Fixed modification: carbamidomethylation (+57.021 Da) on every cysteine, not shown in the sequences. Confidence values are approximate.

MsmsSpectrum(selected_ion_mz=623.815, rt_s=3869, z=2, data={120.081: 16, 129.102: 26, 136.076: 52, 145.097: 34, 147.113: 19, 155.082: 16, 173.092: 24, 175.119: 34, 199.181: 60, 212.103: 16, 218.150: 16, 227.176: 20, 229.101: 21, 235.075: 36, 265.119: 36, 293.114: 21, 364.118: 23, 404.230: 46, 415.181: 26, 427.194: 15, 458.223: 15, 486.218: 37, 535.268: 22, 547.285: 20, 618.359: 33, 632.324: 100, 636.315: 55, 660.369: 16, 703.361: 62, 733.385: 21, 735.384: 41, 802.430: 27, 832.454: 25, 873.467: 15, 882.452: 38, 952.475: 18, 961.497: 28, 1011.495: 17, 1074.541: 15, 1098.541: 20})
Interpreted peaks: 147.11 y1 | 218.15 y2 | 404.23 y3 | 535.27 y4 | 632.32 y5 | 703.36 y6 | 802.43 y7 | 873.47 y8 | 1074.54 y11 | 173.09 b2 | 129.10 y1-18 | 155.08 b2-18 | 212.10 b3-18 | 427.19 b6-18 | 145.10 a2 | 415.18 int(PMW) | 486.22 int(APMW)
Rank 1: ATGGSAVAPMWAK
Conf.: 99%
Modified residues: none
Calculated monoisotopic mass: 1245.6176 Da
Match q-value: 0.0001
Protein match: Penicillin-binding protein, 1A family (HMPREF0397_2079, D5RFU4)
Location: 591-603
Protein's organism: Fusobacterium nucleatum
Observed mass: 1245.615 Da
Stretches of unproven order: A1-T2, G3-S5
Probable co-eluting peptide: M[+15.9949]SEFVTLCSR [z=2] - 175.12 y1 | 235.08 b2 | 364.12 b3 | 636.32 y5 | 735.38 y6 | 882.45 y7 | 1011.50 y8

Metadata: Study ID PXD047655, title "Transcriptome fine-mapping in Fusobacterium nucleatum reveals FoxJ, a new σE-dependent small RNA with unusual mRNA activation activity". This sample is of Fusobacterium nucleatum subsp. nucleatum ATCC 23726 origin. Sample details: strain: ATCC 23726; material: cells; genome: NZ_CP028109.1. The digest was prepared with trypsin. Tandem mass spectra were obtained on Orbitrap Fusion by means of HCD fragmentation.